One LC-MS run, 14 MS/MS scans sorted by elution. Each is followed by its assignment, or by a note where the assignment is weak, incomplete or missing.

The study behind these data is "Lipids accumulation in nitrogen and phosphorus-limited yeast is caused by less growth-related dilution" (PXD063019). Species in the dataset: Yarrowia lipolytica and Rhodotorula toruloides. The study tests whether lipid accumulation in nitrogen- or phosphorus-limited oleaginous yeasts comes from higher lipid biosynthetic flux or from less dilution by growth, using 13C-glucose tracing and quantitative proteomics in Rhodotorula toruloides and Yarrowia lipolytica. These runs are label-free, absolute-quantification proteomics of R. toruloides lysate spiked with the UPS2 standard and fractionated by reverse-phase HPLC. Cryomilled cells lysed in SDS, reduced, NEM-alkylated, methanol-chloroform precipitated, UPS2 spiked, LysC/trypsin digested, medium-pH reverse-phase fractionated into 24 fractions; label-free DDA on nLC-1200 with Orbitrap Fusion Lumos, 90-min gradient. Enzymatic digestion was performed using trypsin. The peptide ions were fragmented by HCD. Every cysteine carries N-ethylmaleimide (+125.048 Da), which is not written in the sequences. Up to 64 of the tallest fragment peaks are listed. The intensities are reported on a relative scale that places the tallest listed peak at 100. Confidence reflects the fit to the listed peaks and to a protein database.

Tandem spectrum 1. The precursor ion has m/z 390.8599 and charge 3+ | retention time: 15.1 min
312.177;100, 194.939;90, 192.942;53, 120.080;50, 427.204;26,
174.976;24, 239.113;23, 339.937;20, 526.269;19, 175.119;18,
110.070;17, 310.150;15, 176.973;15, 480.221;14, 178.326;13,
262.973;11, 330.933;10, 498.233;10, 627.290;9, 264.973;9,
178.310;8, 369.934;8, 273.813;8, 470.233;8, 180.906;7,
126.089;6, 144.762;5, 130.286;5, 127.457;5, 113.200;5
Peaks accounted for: 110.070 (immonium H), 120.080 (immonium F), 175.119 (y(1)), 239.113 (b(2)), 310.150 (b(3)), 312.177 (y(2)), 427.204 (y(3)), 470.233 (a(5)), 480.221 (b(5)-18), 498.233 (b(5)), 526.269 (y(4)), 627.290 (b(6)-18)
Candidate: THASTFVDHR
Match confidence: 0.95
Other contenders: n/a
Error: +0.1 ppm
Cleavages seen: 7 of 9
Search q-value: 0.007

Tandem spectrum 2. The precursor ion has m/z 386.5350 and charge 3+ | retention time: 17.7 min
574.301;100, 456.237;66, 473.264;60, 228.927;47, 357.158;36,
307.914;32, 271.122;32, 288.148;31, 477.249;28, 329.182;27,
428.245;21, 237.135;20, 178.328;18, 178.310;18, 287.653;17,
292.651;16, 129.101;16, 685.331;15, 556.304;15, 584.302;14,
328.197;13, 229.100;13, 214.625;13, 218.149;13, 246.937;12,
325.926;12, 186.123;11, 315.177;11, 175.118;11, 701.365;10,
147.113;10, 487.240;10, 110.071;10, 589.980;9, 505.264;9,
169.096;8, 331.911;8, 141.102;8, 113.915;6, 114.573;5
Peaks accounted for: 129.101 (y(1)-18), 141.102 (int. PA-28), 147.113 (y(1)), 169.096 (int. PA), 218.149 (y(2)), 229.100 (int. PM), 271.122 (b(2)-17), 287.653 (y(5)^2), 288.148 (b(2)), 292.651 (b(5)^2), 328.197 (y(3)-18), 329.182 (y(3)-17), 357.158 (int. QPM), 428.245 (a(4)), 456.237 (b(4)), 477.249 (y(4)), 505.264 (y(9)-17^2), 556.304 (a(5)), 574.301 (y(5)), 584.302 (b(5)), 685.331 (y(6)-17)
Candidate: MRPAQPMQAK
Match confidence: 0.95
Other contenders: n/a
Error: -1.2 ppm
Cleavages seen: 6 of 9
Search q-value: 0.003

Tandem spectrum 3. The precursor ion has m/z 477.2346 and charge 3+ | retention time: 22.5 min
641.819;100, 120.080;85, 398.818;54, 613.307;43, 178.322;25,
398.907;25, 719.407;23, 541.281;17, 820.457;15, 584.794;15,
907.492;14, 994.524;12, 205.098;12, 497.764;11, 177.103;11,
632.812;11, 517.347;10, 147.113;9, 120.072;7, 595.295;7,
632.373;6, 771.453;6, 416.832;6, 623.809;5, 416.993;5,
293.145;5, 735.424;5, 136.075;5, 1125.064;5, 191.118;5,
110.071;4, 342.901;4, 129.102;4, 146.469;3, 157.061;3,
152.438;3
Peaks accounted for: nothing assigned
Candidate: unidentified

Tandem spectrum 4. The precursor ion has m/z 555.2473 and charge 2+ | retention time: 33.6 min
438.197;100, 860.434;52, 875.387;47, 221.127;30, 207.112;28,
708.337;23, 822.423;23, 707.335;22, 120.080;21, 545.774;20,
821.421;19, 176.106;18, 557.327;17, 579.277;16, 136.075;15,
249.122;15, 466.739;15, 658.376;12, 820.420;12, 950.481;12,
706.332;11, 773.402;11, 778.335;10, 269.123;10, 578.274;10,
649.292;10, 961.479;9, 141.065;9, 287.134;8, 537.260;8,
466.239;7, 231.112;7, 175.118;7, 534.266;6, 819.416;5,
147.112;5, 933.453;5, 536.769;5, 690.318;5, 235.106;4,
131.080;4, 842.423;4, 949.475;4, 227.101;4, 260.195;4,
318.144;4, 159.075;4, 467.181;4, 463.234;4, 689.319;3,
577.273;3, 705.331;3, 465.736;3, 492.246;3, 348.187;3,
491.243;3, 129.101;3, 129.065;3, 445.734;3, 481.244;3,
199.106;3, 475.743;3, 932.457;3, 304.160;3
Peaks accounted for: 129.101 (y(1)-18), 136.075 (immonium Y), 147.112 (y(1)), 207.112 (a(2)), 235.106 (b(2)), 348.187 (y(4)), 438.197 (y(8)^2), 534.266 (y(5)), 649.292 (y(6)), 778.335 (y(7)), 875.387 (y(8))
Candidate: AYPEDWGGSK
Match confidence: 0.95
Other contenders: n/a
Error: -2.2 ppm
Cleavages seen: 6 of 9
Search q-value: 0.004
Another precursor seems to contribute: FTSDTPAEIK, 2+, precursor 554.78. Ions: 249.122 (b(2)), 260.195 (y(2)), 557.327 (y(5)), 658.376 (y(6)), 773.402 (y(7)), 860.434 (y(8)), 961.479 (y(9))

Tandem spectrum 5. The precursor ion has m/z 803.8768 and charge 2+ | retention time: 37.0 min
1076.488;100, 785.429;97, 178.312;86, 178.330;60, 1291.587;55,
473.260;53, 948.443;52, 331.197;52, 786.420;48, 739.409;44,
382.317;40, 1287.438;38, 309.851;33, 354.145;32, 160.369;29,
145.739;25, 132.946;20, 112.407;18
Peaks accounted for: 948.443 (y(10)), 1076.488 (y(12)), 1291.587 (y(14))
Candidate: MALSQGASSAGGGDLER
Match confidence: 0.60
Other contenders: another sequence or form (prob. 0.40)

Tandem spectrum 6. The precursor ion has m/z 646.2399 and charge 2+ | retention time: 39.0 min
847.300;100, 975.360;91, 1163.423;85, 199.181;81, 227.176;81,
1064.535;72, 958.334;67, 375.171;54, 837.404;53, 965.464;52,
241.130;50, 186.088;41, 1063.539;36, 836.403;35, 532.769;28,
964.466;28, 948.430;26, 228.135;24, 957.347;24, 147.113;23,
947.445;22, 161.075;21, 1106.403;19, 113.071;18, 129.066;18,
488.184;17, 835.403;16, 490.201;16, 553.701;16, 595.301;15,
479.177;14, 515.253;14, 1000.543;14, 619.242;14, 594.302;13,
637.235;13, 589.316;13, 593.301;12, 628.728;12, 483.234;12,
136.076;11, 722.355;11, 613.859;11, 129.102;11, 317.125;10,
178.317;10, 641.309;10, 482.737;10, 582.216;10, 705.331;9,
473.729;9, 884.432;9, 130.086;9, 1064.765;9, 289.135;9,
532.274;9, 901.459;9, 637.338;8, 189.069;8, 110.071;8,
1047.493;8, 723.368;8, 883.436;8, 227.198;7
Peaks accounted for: 129.066 (b(2)), 129.102 (y(1)-18), 130.086 (y(1)-17), 147.113 (y(1)), 161.075 (int. GM-28), 186.088 (b(3)), 189.069 (int. GM), 289.135 (a(4)), 317.125 (b(4)), 375.171 (y(2)), 479.177 (y(6)-18^2), 488.184 (y(6)^2), 490.201 (y(3)), 553.701 (y(7)^2), 582.216 (y(8)^2), 619.242 (y(4)), 637.235 (parent-18^2), 847.300 (y(5)), 957.347 (y(6)-18), 958.334 (y(6)-17), 975.360 (y(6)), 1106.403 (y(7)), 1163.423 (y(8))
Candidate: GAGMQCEDCK
Match confidence: 0.99
Other contenders: n/a
Error: -2.0 ppm
Cleavages seen: 8 of 9
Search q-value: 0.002

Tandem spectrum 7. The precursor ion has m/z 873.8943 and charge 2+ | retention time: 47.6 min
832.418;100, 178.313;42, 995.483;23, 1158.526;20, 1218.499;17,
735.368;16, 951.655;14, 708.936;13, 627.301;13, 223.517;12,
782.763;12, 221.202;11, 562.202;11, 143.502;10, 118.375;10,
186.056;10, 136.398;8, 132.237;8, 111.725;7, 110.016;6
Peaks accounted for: nothing assigned
Candidate: no reliable match

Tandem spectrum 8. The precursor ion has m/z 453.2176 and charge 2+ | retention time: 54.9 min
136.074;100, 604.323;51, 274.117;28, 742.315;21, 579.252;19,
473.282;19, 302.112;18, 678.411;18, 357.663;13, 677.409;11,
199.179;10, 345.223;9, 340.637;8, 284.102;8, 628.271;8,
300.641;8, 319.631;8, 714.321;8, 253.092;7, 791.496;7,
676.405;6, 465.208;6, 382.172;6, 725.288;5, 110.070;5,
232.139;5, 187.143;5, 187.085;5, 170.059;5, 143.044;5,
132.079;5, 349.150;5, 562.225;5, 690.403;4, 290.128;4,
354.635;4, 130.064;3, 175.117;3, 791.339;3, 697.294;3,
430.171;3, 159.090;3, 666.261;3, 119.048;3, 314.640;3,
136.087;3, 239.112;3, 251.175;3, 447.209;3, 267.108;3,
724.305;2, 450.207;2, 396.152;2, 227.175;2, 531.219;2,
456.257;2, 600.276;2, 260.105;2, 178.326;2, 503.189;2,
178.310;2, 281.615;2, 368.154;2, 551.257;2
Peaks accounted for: 159.090 (immonium W), 175.117 (y(1)), 232.139 (y(2)), 274.117 (a(2)), 284.102 (b(2)-18), 302.112 (b(2)), 345.223 (y(3)), 456.257 (y(4)-17), 473.282 (y(4)), 604.323 (y(5))
Candidate: DWMQIGR
Match confidence: 0.80
Other contenders: another sequence or form (prob. 0.20)

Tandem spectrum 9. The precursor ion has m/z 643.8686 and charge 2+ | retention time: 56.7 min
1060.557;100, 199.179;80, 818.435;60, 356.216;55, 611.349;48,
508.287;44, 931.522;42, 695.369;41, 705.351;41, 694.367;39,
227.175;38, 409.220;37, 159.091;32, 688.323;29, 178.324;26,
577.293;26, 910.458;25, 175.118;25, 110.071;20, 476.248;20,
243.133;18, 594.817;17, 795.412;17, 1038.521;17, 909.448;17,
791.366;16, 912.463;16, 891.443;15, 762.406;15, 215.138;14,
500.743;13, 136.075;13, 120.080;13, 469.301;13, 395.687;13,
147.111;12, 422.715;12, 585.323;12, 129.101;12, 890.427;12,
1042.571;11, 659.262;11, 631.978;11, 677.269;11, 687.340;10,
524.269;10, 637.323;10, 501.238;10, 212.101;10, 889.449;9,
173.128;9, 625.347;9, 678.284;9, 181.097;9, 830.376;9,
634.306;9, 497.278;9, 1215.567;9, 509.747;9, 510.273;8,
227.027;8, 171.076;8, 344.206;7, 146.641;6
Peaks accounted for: 129.101 (y(1)-18), 147.111 (y(1)), 199.179 (a(2)), 215.138 (int. IE-28), 227.175 (b(2)), 243.133 (int. IE), 356.216 (b(3)), 469.301 (b(4)), 476.248 (y(6)), 577.293 (y(7)), 687.340 (y(8)-18), 688.323 (y(8)-17), 705.351 (y(8)), 818.435 (y(9)), 931.522 (y(10)), 1060.557 (y(11))
Candidate: IIELLQTSGGGAK
Match confidence: 0.99
Other contenders: n/a
Error: -1.2 ppm
Cleavages seen: 7 of 12
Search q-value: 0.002
Another precursor seems to contribute: ESWHHLVQNTWVYAR, 3+, precursor 642.65. Ions: 175.118 (y(1)), 409.220 (y(3)), 508.287 (y(4)), 694.367 (y(5)), 795.412 (y(6))

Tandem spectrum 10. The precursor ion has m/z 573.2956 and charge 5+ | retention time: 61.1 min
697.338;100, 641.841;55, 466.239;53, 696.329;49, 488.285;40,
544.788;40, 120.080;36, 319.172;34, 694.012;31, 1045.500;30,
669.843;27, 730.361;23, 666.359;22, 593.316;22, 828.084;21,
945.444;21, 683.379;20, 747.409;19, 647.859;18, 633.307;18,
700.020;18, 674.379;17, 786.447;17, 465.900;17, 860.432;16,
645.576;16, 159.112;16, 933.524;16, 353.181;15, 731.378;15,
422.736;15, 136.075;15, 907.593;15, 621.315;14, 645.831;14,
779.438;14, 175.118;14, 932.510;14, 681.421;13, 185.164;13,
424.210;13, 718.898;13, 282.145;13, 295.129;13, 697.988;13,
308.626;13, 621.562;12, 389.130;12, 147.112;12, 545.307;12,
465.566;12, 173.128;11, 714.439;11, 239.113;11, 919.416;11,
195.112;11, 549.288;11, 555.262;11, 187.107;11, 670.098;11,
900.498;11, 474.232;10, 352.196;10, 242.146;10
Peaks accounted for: 120.080 (immonium F), 159.112 (a(2)), 175.118 (y(1)), 187.107 (b(2)), 282.145 (int. SPP), 319.172 (y(3)), 465.566 (y(12)^3), 465.900 (y(12)^3 M+1), 466.239 (y(4)), 488.285 (int. PPPPV), 666.359 (y(6)), 674.379 (b(7)), 696.329 (int. PETPRD), 697.338 (y(18)^3), 730.361 (y(19)^3), 779.438 (y(7)), 828.084 (y(22)^3), 860.432 (y(23)^3), 1045.500 (y(18)^2)
Candidate: VSPPPPVVPETPRDPHDHELSLFGSR
Match confidence: 0.90
Other contenders: n/a
Error: -1.5 ppm
Cleavages seen: 11 of 25
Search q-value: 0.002

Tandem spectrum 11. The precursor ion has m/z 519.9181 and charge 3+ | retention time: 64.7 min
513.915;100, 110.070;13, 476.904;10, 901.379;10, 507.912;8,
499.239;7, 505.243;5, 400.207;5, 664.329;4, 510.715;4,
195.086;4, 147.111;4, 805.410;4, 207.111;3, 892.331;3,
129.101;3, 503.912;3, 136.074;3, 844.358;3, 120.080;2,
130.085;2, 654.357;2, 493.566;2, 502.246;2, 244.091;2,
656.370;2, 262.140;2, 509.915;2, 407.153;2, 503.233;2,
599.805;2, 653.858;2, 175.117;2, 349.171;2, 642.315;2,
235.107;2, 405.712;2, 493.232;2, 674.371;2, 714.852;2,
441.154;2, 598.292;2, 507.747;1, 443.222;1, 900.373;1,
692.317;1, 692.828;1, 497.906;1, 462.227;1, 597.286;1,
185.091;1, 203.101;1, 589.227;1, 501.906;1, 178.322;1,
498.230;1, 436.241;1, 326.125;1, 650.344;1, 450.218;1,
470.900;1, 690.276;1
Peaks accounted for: nothing assigned
Candidate: no reliable match

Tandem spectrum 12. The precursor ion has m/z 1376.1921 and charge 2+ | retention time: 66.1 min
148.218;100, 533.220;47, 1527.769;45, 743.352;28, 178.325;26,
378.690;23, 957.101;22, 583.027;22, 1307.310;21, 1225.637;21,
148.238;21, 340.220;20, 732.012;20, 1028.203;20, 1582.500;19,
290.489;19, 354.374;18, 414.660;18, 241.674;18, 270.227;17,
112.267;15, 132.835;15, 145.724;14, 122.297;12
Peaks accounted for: nothing assigned
Candidate: no reliable match

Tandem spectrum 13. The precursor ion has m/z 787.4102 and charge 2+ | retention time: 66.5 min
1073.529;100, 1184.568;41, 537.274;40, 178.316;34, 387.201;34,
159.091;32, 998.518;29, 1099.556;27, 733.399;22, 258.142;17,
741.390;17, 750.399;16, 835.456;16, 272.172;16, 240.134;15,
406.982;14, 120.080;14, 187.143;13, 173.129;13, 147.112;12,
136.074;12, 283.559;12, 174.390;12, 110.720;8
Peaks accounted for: nothing assigned
Candidate: not identified

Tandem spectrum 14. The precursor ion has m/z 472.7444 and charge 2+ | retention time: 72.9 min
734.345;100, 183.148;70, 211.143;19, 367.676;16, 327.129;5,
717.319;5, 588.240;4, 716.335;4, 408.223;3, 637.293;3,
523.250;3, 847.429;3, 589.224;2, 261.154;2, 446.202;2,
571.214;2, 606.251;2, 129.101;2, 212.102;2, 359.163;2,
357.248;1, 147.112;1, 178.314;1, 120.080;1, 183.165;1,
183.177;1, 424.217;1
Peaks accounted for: nothing assigned
Candidate: unassigned